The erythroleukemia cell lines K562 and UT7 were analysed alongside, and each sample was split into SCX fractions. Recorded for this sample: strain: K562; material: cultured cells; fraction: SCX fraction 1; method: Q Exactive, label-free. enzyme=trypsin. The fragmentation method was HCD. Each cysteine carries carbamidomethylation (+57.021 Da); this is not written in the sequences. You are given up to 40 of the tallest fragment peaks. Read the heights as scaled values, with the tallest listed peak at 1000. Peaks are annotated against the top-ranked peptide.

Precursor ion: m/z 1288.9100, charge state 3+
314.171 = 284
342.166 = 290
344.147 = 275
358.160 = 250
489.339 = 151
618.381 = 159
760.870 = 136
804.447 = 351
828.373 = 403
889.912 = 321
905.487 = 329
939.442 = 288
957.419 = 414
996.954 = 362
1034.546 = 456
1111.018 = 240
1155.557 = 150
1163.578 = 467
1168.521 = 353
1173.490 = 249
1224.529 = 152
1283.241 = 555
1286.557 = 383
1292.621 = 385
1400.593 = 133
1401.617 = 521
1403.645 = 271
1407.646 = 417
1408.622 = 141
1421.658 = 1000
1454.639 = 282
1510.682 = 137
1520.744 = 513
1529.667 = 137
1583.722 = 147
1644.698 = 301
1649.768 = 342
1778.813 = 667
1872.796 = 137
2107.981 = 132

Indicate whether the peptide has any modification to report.
Yes, as follows: carbamylation on the N-terminus.

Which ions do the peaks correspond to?
internal DID = 344.15, internal ELD = 358.16, y(4) = 489.34, y(5) = 618.38, y(13)++ = 760.87, y(7) = 804.45, y(15)++ = 889.91, y(8) = 905.49, y(16)++ = 939.44, b(8) = 957.42, y(17)++ = 996.95, y(9) = 1034.55, y(19)++ = 1111.02, y(10) = 1163.58, y(20)++ = 1168.52, b(10) = 1173.49, parent-NH3+++ = 1283.24, y(11) = 1292.62, b(12) = 1401.62, y(12)-H2O = 1403.65, y(12) = 1421.66, y(25)++ = 1454.64, y(13) = 1520.74, b(13) = 1529.67, b(14) = 1644.70, y(14) = 1649.77, y(15) = 1778.81, b(16) = 1872.80

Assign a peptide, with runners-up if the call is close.
1. [+43.0058]-ADIDNKEQSELDQDLDDVEEVEEEETGEETKLK: confident

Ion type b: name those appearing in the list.
b8, b10, b12, b13, b14 and b16.

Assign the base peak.
The m/z 1421.658 peak is y(12), meaning the last 12 residues (EEEETGEETKLK), charge 1+.